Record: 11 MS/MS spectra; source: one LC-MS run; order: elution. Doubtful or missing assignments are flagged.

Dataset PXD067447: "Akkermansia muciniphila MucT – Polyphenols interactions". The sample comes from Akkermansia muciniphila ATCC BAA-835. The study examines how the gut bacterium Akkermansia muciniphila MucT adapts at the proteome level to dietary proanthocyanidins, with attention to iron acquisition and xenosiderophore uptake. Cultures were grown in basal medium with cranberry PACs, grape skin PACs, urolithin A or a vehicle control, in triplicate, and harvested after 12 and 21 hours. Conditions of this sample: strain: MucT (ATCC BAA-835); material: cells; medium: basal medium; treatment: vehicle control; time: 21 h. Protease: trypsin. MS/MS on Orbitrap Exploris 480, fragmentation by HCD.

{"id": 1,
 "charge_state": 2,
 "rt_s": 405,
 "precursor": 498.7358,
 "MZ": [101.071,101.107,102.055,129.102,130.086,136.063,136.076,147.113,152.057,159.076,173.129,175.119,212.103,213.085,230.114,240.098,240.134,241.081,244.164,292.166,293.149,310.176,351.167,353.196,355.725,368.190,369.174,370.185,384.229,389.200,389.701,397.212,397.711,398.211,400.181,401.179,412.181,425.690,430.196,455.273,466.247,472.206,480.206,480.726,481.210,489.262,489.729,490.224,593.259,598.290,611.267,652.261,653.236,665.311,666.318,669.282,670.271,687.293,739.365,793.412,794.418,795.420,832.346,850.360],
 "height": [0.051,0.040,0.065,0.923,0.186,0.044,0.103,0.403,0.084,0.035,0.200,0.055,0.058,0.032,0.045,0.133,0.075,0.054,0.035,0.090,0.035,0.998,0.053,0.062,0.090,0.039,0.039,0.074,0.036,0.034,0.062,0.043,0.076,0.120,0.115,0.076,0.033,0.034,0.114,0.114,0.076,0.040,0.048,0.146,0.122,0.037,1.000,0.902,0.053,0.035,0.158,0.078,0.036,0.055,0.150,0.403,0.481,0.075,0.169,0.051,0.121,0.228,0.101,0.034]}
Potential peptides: {"QEKEGDYK": "secure, 99%"}
Protein: DUF4398 domain-containing protein (Amuc_1904, B2UNK2)
Explained peaks: 101.071 (a1), 101.107 (immonium K), 102.055 (immonium E), 129.102 (y1-H2O), 130.086 (y1-NH3), 136.076 (immonium Y), 147.113 (y1), 230.114 (a2), 240.098 (b2-H2O), 241.081 (b2-NH3), 292.166 (y2-H2O), 293.149 (y2-NH3), 310.176 (y2), 368.190 (b3-H2O), 369.174 (b3-NH3), 370.185 (y6++), 430.196 (int. KEGD), 489.729 (precursor-H2O++), 490.224 (precursor-NH3++), 593.259 (y5-H2O), 611.267 (y5), 669.282 (b6-H2O), 670.271 (b6-NH3), 687.293 (b6), 739.365 (y6), 832.346 (b7-H2O), 850.360 (b7)

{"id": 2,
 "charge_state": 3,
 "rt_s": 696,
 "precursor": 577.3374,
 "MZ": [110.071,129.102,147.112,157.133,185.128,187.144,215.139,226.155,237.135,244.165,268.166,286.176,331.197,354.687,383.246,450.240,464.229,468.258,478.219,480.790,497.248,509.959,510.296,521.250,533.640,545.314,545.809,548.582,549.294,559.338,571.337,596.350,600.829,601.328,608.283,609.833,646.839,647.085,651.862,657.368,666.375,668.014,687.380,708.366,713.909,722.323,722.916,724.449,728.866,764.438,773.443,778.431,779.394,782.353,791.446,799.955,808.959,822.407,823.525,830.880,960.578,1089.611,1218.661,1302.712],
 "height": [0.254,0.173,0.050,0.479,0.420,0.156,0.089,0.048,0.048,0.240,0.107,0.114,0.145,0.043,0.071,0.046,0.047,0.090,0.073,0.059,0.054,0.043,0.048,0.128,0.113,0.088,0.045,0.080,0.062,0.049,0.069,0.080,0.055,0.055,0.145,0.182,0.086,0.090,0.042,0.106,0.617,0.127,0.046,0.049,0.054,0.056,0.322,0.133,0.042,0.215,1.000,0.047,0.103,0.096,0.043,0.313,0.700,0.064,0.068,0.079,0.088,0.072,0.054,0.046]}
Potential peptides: {"IATLLEEHVKKHSPK": "secure, 99%"}
Protein: Peptidase M20 (Amuc_1759, B2UMM1)
Explained peaks: 110.071 (immonium H), 129.102 (y1-H2O), 147.112 (y1), 157.133 (a2), 185.128 (b2), 187.144 (int. TL-CO), 215.139 (int. TL), 226.155 (y2-H2O), 237.135 (int. HV), 244.165 (y2), 268.166 (b3-H2O), 286.176 (b3), 331.197 (y3), 450.240 (y4-H2O), 468.258 (y4), 480.790 (y8++), 545.314 (y9++), 571.337 (precursor-H2O+++), 596.350 (y5), 600.829 (y10-H2O++), 601.328 (y10-H2O++ iso1), 609.833 (y10++), 657.368 (y11-H2O++), 666.375 (y11++), 713.909 (y12-H2O++), 722.916 (y12++), 724.449 (y6), 764.438 (y13-H2O++), 773.443 (y13++), 799.955 (y14-H2O++), 808.959 (y14++), 960.578 (y8), 1089.611 (y9), 1218.661 (y10)

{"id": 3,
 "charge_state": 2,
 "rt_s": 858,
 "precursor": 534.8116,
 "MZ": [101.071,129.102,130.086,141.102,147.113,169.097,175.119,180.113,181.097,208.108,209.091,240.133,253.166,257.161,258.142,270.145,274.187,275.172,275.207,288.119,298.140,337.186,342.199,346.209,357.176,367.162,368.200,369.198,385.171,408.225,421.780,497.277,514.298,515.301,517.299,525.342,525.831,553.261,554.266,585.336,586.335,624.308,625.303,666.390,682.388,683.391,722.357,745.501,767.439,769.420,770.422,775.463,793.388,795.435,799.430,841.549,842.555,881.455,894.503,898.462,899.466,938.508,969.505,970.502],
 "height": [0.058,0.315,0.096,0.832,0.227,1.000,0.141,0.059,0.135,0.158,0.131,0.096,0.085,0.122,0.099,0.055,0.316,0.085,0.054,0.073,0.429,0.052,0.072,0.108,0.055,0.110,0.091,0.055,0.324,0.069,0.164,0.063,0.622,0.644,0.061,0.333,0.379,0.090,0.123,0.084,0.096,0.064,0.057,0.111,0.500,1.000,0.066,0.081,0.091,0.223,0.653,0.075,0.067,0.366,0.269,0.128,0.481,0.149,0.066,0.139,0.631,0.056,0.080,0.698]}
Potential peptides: {"IRGPIEEVR": "probable, 90%"}
Protein: Phosphoesterase RecJ domain protein (Amuc_0750, B2UQ51)
Explained peaks: 175.119 (y1), 253.166 (b2-NH3), 257.161 (y2-NH3), 274.187 (y2), 666.390 (b6), 767.439 (a7), 795.435 (b7), 799.430 (y7), 894.503 (b8), 938.508 (y8-NH3)

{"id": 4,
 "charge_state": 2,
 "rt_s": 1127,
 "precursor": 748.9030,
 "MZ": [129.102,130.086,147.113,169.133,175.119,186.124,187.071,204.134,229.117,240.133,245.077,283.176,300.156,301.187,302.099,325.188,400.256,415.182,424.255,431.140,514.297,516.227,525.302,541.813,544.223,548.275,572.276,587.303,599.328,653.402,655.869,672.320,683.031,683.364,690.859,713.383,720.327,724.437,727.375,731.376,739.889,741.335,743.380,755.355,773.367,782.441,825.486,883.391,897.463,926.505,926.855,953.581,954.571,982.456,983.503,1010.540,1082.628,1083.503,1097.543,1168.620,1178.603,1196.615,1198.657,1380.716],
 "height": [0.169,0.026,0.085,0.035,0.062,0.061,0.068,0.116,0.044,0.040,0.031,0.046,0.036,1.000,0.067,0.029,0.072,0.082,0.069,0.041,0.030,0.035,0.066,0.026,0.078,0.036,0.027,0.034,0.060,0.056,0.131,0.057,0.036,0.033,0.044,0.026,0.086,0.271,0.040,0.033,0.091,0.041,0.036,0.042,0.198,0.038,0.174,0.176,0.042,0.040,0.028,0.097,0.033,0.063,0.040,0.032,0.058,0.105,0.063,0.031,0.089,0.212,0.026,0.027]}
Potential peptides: {"ADIDEKTPLNVPGK": "secure, 99%"}
Protein: Putative ferredoxin (Amuc_1922, B2UNL9)
Explained peaks: 129.102 (y1-H2O), 130.086 (y1-NH3), 147.113 (y1), 186.124 (y2-H2O), 187.071 (b2), 204.134 (y2), 229.117 (int. DI), 245.077 (int. DE), 283.176 (y3-H2O), 300.156 (b3), 301.187 (y3), 325.188 (int. PLN), 400.256 (y4), 415.182 (b4), 424.255 (int. PLNV), 514.297 (y5), 516.227 (a5), 541.813 (y10++), 544.223 (b5), 599.328 (y11++), 655.869 (y12++), 672.320 (b6), 713.383 (y13++), 724.437 (y7), 739.889 (precursor-H2O++), 755.355 (b7-H2O), 773.367 (b7), 825.486 (y8), 953.581 (y9), 983.503 (b9), 1082.628 (y10), 1097.543 (b10), 1168.620 (a11), 1178.603 (b11-H2O), 1196.615 (b11)

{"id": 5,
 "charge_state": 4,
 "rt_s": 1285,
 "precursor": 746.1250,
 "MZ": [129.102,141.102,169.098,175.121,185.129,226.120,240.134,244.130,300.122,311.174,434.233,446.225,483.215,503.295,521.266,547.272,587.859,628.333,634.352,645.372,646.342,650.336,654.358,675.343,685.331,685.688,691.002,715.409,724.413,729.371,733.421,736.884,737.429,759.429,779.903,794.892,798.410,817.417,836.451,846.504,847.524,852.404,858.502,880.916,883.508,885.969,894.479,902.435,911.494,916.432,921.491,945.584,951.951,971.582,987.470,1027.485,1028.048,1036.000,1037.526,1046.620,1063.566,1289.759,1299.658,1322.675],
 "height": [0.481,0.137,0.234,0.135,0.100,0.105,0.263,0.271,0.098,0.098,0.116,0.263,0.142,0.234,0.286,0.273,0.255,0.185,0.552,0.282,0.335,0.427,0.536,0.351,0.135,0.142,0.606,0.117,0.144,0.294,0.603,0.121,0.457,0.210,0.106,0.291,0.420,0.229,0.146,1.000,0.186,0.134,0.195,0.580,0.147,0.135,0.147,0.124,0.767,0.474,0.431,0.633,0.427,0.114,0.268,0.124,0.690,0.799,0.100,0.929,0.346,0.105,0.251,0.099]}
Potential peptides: {"LKADAANGGLPAAAGDMGTPEKQAAGDAAVSR": "probable, 90%"}
Protein: NlpC/P60 domain-containing protein (Amuc_2135, B2UPR6)
Explained peaks: 175.121 (y1), 240.134 (int. PAA), 311.174 (int. PAAA), 503.295 (y5), 650.336 (y13++), 675.343 (y7), 691.002 (y22+++), 729.371 (y15++), 794.892 (y16++), 798.410 (b9), 817.417 (y9), 852.404 (y17++), 880.916 (y18++), 911.494 (b10), 916.432 (y19++), 951.951 (y20++), 987.470 (y21++), 1027.485 (y22-NH3++), 1036.000 (y22++), 1299.658 (y13)
Likely co-fragmented peptide: TTDKTVLVLSSATR, charge 2, m/z 746.42; its peaks: 434.233 (y4), 446.225 (b4), 521.266 (y5), 547.272 (b5), 634.352 (y6), 646.342 (b6), 733.421 (y7), 759.429 (b7), 846.504 (y8), 971.582 (b9), 1046.620 (y10)

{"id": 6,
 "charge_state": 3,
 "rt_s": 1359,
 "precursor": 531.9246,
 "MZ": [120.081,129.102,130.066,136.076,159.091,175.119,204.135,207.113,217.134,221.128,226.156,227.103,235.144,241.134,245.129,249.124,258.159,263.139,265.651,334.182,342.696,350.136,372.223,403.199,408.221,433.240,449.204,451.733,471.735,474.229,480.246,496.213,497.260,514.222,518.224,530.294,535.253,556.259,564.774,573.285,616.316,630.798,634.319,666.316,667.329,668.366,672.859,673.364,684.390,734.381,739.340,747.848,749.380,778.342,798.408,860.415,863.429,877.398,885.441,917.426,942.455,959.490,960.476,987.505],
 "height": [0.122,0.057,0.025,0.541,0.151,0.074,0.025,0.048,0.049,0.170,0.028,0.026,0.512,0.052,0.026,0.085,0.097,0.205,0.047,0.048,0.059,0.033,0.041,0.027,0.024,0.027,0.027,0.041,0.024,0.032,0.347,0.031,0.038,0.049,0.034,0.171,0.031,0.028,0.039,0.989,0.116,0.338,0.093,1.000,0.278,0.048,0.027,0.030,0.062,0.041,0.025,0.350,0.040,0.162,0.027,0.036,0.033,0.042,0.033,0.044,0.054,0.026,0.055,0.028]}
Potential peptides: {"VYADWGSMPANARR": "secure, 99%"}
Protein: Uncharacterized protein (Amuc_1656, B2UM31)
Explained peaks: 136.076 (immonium Y), 159.091 (immonium W), 175.119 (y1), 235.144 (a2), 245.129 (b2-H2O), 263.139 (b2), 342.696 (y6++), 350.136 (int. YAD), 408.221 (y7++), 449.204 (b4), 451.733 (y8++), 471.735 (y9-NH3++), 480.246 (y9++), 564.774 (y10-NH3++), 573.285 (y10++), 630.798 (y11++), 666.316 (y12++), 684.390 (y6), 739.340 (y13-NH3++), 747.848 (y13++), 798.408 (y7-NH3), 885.441 (y8-NH3), 942.455 (y9-NH3), 959.490 (y9)

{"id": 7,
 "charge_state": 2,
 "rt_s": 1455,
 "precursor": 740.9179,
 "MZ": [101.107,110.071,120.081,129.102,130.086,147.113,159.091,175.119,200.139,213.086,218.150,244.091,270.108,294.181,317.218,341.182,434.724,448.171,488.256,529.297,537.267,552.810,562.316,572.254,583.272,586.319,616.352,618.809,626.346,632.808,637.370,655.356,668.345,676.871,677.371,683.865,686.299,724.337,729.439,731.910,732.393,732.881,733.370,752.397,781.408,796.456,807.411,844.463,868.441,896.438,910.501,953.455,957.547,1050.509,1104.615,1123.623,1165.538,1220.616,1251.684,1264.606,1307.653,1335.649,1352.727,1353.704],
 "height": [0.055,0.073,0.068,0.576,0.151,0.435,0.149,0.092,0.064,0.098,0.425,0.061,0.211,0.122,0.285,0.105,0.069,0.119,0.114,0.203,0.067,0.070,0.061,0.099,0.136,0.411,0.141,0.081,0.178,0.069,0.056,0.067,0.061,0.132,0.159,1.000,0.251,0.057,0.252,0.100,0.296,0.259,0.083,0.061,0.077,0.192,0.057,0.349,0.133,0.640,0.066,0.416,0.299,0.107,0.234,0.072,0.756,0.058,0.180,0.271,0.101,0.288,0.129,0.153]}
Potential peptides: {"KTFFLDLKQNAR": "secure, 99%"}
Protein: PUR-alpha/beta/gamma DNA/RNA-binding (Amuc_2038, B2UP77)
Explained peaks: 101.107 (a1), 120.081 (immonium F), 175.119 (y1), 488.256 (y4), 552.810 (y9++), 616.352 (y5), 626.346 (y10++), 637.370 (b5), 676.871 (y11++), 677.371 (y11++ iso1), 729.439 (y6), 731.910 (precursor-H2O++), 752.397 (b6), 844.463 (y7), 957.547 (y8), 1104.615 (y9), 1251.684 (y10), 1352.727 (y11)
Likely co-fragmented peptide: DGWGRNPLGPDVAK, charge 2, m/z 741.38; its peaks: 147.113 (y1), 218.150 (y2), 317.218 (y3), 529.297 (y5), 572.254 (b5), 586.319 (y6), 686.299 (b6), 796.456 (y8), 896.438 (b8), 910.501 (y9), 953.455 (b9), 1050.509 (b10), 1123.623 (y11), 1165.538 (b11), 1264.606 (b12), 1335.649 (b13)

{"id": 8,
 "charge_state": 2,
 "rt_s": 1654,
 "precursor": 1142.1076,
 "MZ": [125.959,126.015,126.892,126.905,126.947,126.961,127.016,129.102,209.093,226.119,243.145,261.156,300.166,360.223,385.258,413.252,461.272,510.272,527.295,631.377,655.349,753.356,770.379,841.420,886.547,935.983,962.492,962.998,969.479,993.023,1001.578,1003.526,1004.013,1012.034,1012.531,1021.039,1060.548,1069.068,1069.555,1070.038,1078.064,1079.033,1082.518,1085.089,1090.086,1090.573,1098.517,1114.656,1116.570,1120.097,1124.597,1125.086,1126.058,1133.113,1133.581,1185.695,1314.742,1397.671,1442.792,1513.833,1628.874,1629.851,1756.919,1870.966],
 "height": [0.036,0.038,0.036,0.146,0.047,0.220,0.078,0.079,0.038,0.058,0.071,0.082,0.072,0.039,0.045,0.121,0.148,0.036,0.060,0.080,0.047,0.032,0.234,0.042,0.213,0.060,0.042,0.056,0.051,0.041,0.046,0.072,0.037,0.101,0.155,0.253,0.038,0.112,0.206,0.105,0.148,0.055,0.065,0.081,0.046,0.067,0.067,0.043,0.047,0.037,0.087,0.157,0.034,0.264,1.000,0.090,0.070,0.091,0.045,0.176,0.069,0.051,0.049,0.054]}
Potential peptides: {"NKGINGADAQEALDRVGITVNK": "secure, 99%"}
Protein: Serine hydroxymethyltransferase (glyA, B2UM06)
Explained peaks: 129.102 (y1-H2O), 226.119 (b2-NH3), 243.145 (b2), 261.156 (y2), 300.166 (b3), 360.223 (y3), 385.258 (a4), 413.252 (b4), 461.272 (y4), 510.272 (b5-NH3), 527.295 (b5), 631.377 (y6), 655.349 (b7), 753.356 (b8-NH3), 770.379 (b8), 841.420 (b9), 886.547 (y8), 935.983 (y18++), 962.492 (b19++), 962.998 (b19++ iso1), 969.479 (b10), 1001.578 (y9), 1003.526 (b20-NH3++), 1012.034 (b20++), 1012.531 (y20-NH3++), 1021.039 (y20++), 1060.548 (b21-NH3++), 1069.068 (b21++), 1085.089 (y21++), 1098.517 (b11), 1114.656 (y10), 1133.113 (precursor-H2O++), 1133.581 (precursor-NH3++), 1185.695 (y11), 1314.742 (y12), 1397.671 (b14), 1442.792 (y13), 1513.833 (y14), 1628.874 (y15), 1756.919 (y17), 1870.966 (y18)

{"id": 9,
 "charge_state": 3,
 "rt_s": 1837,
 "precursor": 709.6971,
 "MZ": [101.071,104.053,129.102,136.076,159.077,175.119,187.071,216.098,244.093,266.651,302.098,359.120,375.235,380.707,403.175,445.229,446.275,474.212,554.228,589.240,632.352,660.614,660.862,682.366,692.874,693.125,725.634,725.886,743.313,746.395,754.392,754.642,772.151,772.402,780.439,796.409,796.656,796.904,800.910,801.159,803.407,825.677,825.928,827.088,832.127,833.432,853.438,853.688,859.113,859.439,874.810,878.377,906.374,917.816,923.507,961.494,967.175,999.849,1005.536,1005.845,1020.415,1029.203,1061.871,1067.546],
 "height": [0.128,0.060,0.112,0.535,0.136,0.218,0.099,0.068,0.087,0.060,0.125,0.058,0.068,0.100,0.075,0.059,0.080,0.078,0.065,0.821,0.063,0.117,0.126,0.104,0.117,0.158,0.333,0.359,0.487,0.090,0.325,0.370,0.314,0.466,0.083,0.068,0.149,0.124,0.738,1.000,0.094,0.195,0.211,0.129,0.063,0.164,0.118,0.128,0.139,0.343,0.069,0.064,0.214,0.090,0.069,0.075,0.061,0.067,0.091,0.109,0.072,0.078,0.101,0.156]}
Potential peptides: {"YFRITVTGNNQSNWASIR": "probable, 90%"}
Protein: Glycoside hydrolase family 2 sugar binding (Amuc_0290, B2UMS6)
Explained peaks: 101.071 (immonium Q), 136.076 (immonium Y), 175.119 (y1), 375.235 (y3), 446.275 (y4), 632.352 (y5), 746.395 (y6), 780.439 (b6), 833.432 (y7), 961.494 (y8)

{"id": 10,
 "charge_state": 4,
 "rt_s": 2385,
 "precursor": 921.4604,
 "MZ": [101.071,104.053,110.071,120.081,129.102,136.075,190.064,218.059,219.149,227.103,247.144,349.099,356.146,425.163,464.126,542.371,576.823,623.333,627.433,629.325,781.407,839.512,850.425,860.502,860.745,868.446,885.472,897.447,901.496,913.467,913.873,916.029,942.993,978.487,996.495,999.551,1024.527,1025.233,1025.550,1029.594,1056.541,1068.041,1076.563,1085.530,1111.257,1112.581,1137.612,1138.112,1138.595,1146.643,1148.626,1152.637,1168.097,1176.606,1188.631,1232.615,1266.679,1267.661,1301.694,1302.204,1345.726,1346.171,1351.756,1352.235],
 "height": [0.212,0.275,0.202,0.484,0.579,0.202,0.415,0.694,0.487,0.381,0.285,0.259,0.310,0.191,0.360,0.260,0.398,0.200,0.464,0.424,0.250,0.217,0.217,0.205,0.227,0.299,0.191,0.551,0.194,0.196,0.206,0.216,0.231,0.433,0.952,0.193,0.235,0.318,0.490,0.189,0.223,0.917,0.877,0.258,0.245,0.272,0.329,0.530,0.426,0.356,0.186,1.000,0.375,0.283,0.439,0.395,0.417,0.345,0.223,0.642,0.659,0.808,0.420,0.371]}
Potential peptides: {"NCMDFGTNVVAGVTPGKGGQLFEGKVPVFDTVAEAK": "uncertain, 60%"}
Explained peaks: 101.071 (immonium Q), 104.053 (immonium M), 120.081 (immonium F), 129.102 (y1-H2O), 190.064 (a2), 218.059 (b2), 349.099 (b3), 464.126 (b4), 1076.563 (y10), 1137.612 (y22++), 1138.112 (y22++ iso1), 1301.694 (y26++), 1302.204 (y26++ iso1)
Likely co-fragmented peptide: LGMHLAGTSQPEESISYFDEILDPSEPDPVRKK, charge 4, m/z 922.21; its peaks: 623.333 (b6), 627.433 (y5), 839.512 (y7), 996.495 (b10), 1152.637 (y10), 1267.661 (y11)

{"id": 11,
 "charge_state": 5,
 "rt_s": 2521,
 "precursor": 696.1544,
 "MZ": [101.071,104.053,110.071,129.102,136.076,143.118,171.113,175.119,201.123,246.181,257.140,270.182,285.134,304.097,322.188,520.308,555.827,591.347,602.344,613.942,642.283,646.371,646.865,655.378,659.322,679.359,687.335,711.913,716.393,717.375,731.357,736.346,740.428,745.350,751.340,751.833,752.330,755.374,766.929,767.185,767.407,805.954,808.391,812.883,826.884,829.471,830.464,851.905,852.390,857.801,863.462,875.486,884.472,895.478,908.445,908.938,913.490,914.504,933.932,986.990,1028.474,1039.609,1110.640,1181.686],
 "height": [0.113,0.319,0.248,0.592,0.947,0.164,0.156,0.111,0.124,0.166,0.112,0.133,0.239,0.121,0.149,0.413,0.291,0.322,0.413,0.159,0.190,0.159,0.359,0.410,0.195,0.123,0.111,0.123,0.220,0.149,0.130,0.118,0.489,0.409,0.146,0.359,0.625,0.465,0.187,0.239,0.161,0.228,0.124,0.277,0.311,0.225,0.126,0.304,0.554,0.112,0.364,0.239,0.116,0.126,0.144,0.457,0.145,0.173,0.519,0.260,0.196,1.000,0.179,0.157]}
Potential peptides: {"HFLEDIKDGVYDGYVDMGIQAAPILNPAMRK": "secure, 99%"}
Protein: 2-alkenal reductase (Amuc_0669, B2UPX1)
Explained peaks: 101.071 (immonium Q), 104.053 (immonium M), 110.071 (immonium H), 129.102 (y1-H2O), 136.076 (immonium Y), 143.118 (int. GI-CO), 171.113 (int. GI), 257.140 (a2), 285.134 (b2), 304.097 (int. DMG), 520.308 (y9++), 555.827 (y10++), 591.347 (y11++), 602.344 (y5), 642.283 (b5), 646.865 (y12-NH3++), 655.378 (y12++), 659.322 (b11++), 711.913 (y13++), 716.393 (y6), 736.346 (b13-H2O++), 740.428 (y14++), 745.350 (b13++), 755.374 (b6), 805.954 (y15++), 826.884 (b14++), 829.471 (y7), 863.462 (y16++), 933.932 (b16++), 1039.609 (y9), 1110.640 (y10), 1181.686 (y11)